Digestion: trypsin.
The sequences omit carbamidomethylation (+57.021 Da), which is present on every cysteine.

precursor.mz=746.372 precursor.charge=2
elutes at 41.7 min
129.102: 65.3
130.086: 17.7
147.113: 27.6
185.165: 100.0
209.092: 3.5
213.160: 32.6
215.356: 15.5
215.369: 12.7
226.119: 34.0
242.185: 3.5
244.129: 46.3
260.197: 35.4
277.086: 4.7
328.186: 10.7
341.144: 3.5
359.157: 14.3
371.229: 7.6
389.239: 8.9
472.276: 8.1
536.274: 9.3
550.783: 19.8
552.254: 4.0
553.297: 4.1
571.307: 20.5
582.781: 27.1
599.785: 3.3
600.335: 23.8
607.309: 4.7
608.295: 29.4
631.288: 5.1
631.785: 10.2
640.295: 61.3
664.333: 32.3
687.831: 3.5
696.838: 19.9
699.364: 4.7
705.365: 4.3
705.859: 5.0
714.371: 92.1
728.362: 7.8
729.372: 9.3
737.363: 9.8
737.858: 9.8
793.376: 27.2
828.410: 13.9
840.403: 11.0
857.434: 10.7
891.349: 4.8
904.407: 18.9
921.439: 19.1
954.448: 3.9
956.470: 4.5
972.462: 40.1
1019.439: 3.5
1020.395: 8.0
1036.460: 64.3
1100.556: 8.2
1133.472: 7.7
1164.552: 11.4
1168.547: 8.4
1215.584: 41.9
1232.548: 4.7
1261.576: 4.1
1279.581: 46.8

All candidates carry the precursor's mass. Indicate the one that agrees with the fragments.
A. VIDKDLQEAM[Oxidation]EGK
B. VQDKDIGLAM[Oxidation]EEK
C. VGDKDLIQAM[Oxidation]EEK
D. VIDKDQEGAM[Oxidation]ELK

D - VIDKDQEGAM[Oxidation]ELK. Matches among the b and y ions: 11 for A, 4 for B, 2 for C and 22 for D.

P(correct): 0.99
Ions assigned: 129.10: y1-H2O | 130.09: y1-NH3 | 147.11: y1 | 185.17: a2 | 213.16: b2 | 242.19: y2-H2O | 244.13: internal-DK | 260.20: y2 | 277.09: internal-M[Oxidation]E | 328.19: b3 | 359.16: internal-DKD | 371.23: y3-H2O | 389.24: y3 | 472.28: y4-CH4SO | 536.27: y4 | 550.78: y10-CH4SO++ | 552.25: b10++ | 553.30: b5-H2O | 571.31: b5 | 582.78: y10++ | 600.34: y6-CH4SO | 607.31: y5 | 608.30: y11-CH4SO++ | 631.29: y11-H2O++ | 631.79: y11-NH3++ | 640.30: y11++ | 664.33: y6 | 687.83: y12-H2O++ | 696.84: y12++ | 699.36: b6 | 714.37: p-CH4SO++ | 737.36: p-H2O++ | 737.86: p-NH3++ | 793.38: y7 | 828.41: b7 | 857.43: y8-CH4SO | 904.41: y8-NH3 | 921.44: y8 | 956.47: b9 | 972.46: y9-CH4SO | 1019.44: y9-NH3 | 1036.46: y9 | 1100.56: y10-CH4SO | 1164.55: y10 | 1168.55: b11-CH4SO | 1215.58: y11-CH4SO | 1232.55: b11 | 1261.58: y11-H2O | 1279.58: y11